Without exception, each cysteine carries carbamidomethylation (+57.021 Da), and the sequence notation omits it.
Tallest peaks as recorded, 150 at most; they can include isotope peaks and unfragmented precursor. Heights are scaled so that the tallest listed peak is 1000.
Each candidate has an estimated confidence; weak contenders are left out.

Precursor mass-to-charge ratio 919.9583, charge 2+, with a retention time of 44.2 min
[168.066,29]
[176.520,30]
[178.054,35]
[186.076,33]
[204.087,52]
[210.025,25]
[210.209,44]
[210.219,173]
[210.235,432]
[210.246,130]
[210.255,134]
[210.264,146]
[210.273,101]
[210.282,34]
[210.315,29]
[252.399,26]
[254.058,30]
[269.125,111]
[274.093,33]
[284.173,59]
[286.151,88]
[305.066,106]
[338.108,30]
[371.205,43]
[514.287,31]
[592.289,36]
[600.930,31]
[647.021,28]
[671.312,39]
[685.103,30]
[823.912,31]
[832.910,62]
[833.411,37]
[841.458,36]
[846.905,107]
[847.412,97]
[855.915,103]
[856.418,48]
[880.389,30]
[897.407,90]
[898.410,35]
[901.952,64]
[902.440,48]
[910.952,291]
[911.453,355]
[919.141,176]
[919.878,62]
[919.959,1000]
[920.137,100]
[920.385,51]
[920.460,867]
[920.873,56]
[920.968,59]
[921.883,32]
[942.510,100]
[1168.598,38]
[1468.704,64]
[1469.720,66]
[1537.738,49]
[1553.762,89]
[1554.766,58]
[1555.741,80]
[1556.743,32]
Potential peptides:
1) ERPPTFLTPEGNESHK | high
PTMs: none
Elemental formula: C80H123N23O27
Monoisotopic mass: 1837.8959 Da
Share of listed intensity explained: 59%
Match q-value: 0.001
Taxon: Mus musculus
Measured neutral mass: 1837.902 Da
Stretches of unproven order: E1-R2, P3-L7, P9-E10, G11-E13
Assignments: b(2)-NH3 = 269.125; y(2) = 284.173; b(2) = 286.151; y(3) = 371.205; y(6) = 671.312; b(7) = 841.458; b(15)++ = 846.905; b(15)++ isotope = 847.412; y(8)-NH3 = 880.389; y(8) = 897.407; y(8) isotope = 898.410; p-H2O++ = 910.952; p-H2O++ isotope = 911.453; p++ = 919.959; p++ isotope = 920.460; p++ 2nd isotope = 920.968; b(8) = 942.510; b(10) = 1168.598; b(13) = 1468.704; b(13) isotope = 1469.720; b(14)-H2O = 1537.738; y(14) = 1553.762; y(14) isotope = 1554.766; b(14) = 1555.741; b(14) isotope = 1556.743

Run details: The sample was prepared from Mus musculus. Recorded for this sample: material: cerebrospinal fluid. Peptides were produced with trypsin as the protease. Mass spectrometer: Q Exactive HF. Fragmentation method: HCD.